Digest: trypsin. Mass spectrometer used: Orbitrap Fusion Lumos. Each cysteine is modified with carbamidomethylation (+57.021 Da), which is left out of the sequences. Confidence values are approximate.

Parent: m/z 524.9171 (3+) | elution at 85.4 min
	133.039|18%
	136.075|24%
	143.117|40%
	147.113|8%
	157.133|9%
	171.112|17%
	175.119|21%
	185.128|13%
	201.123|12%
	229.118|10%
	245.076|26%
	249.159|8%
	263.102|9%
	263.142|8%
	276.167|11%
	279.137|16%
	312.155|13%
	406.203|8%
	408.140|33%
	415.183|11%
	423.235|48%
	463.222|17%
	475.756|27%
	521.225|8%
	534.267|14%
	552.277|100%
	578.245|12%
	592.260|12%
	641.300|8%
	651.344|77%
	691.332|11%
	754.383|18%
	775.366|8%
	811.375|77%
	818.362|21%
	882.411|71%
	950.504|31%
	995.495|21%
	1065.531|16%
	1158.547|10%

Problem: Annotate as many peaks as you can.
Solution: y1 +R 175.119, y2 +T 276.167, y3 +F 423.235, y4 +E 552.277, y5 +V 651.344, y6 +C 811.375, y7 +A 882.411, y8 +L 995.495, b2 +AV 171.112, b4 +DE 415.183, b5 +Y 578.245, b6 +L 691.332, y3-NH3 406.203, y4-H2O 534.267, a2 143.117, internal-LA-CO 157.133, internal-LA 185.128, internal-VE-CO 201.123, internal-VE 229.118, internal-DE 245.076, internal-DEY 408.140, internal-DEYL 521.225, imm(Y) 136.075

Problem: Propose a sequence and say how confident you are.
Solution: AVDEYLACVEFTR [0.99]

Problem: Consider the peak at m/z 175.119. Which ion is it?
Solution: The peak at m/z 175.119 belongs to y1, i.e. the last residue (R), charge 1+.

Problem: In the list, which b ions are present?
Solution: b2, b4, b5 and b6.

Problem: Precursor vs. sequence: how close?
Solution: Referenced to the computed m/z of 524.9169, the error is +0.3 ppm.

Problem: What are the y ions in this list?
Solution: y1, y2, y3, y4, y5, y6, y7 and y8.